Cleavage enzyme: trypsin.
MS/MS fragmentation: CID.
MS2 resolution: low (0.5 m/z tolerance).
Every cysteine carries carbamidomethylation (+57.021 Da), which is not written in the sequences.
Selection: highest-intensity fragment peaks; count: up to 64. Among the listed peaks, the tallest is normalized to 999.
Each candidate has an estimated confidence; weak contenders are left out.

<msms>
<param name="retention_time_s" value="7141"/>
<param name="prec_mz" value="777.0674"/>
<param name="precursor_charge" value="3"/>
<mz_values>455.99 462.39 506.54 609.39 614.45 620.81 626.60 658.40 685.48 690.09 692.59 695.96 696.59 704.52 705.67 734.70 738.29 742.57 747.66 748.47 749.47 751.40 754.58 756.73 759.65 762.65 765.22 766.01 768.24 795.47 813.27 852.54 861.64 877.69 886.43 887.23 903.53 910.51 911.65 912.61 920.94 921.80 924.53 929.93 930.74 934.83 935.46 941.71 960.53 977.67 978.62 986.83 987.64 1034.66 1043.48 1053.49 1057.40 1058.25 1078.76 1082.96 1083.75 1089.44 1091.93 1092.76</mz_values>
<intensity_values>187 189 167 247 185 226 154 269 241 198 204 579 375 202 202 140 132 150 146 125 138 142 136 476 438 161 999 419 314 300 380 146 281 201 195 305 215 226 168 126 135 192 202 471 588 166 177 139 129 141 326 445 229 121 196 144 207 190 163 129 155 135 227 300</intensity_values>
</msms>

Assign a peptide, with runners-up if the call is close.
EDILSFIKDQETPKAPSPADK
Chance of being right: 99%

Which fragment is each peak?
mz,ion
614.45,y6
685.48,y7
910.51,y9
506.54,y10^2
692.59,y13^2
756.73,y14^2
886.43,y16^2
929.93,y17^2
986.83,y18^2
695.96,y19^3
813.27,y8 or y15^2
1043.48,b9-H2O or y19^2
911.65,y9 iso1